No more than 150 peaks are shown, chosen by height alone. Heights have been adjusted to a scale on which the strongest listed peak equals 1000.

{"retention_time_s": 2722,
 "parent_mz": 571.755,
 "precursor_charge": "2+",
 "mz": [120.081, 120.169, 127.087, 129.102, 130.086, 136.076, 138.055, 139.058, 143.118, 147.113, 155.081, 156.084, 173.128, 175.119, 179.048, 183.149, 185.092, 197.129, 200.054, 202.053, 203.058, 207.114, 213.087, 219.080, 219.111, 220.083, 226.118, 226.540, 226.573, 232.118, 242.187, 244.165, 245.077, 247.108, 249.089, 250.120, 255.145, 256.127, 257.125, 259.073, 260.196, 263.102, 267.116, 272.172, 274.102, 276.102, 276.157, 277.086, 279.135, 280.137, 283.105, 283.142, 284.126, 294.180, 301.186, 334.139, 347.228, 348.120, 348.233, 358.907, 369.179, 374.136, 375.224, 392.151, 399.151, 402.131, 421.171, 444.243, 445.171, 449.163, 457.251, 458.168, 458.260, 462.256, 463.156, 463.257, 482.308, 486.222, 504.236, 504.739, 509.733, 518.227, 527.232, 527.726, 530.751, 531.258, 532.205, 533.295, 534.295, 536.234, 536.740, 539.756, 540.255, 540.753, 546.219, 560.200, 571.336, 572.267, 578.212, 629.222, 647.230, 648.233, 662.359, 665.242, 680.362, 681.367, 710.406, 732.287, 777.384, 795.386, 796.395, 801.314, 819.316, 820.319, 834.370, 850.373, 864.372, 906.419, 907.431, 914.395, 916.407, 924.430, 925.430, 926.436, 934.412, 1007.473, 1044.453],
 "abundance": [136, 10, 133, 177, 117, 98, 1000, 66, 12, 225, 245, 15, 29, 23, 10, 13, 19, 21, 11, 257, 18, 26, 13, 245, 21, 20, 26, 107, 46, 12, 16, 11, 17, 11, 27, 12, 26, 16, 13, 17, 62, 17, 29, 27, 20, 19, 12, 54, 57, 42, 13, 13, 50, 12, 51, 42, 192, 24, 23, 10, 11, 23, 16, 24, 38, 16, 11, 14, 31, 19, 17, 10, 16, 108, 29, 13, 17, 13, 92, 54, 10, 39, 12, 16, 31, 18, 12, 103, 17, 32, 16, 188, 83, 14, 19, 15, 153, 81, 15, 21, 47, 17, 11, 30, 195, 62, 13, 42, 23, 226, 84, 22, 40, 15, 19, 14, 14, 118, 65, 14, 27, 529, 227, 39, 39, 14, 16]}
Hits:
* AM(ox)EDFADSLK (high)
Molecular formula: C48H75N11O19S
Backbone bonds with an ion: 9 of 9
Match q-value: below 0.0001
From protein: Uncharacterized protein (Ferpe_1924, H9UEN0)
Species: Fervidobacterium pennivorans
Peaks accounted for: 120.08 -> immonium F | 129.10 -> y1-H2O | 130.09 -> y1-NH3 | 147.11 -> y1 | 155.08 -> b2-CH4SO | 156.08 -> b2-CH4SO+i | 219.08 -> b2 | 220.08 -> b2+i | 242.19 -> y2-H2O | 260.20 -> y2 | 274.10 -> internal ADS | 284.13 -> b3-CH4SO | 334.14 -> internal DFA | 347.23 -> y3 | 348.12 -> b3 | 348.23 -> y3+i | 399.15 -> b4-CH4SO | 421.17 -> internal FADS | 444.24 -> y4-H2O | 449.16 -> internal DFAD | 462.26 -> y4 | 463.16 -> b4 | 463.26 -> y4+i | 504.24 -> y9-CH4SO^2 | 504.74 -> y9-CH4SO^2+i | 527.23 -> y9-H2O^2 | 527.73 -> y9-NH3^2 | 533.30 -> y5 | 534.30 -> y5+i | 536.23 -> y9^2 | 536.74 -> y9^2+i | 539.76 -> precursor-CH4SO^2 | 540.26 -> precursor-CH4SO^2+i | 540.75 -> precursor-CH4SO^2+2i | 546.22 -> b5-CH4SO | 662.36 -> y6-H2O | 680.36 -> y6 | 681.37 -> y6+i | 732.29 -> b7-CH4SO | 777.38 -> y7-H2O | 795.39 -> y7 | 796.40 -> y7+i | 819.32 -> b8-CH4SO | 820.32 -> b8-CH4SO+i | 906.42 -> y8-H2O | 924.43 -> y8 | 925.43 -> y8+i | 926.44 -> y8+2i | 1007.47 -> y9-CH4SO

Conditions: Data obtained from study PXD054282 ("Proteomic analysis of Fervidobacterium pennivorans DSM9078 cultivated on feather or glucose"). Sample from Fervidobacterium pennivorans DSM 9078. Recorded for this sample: strain: DSM 9078; genome: CP003260. The protein sample was treated with trypsin for digestion. Source instrument: Orbitrap Exploris 480.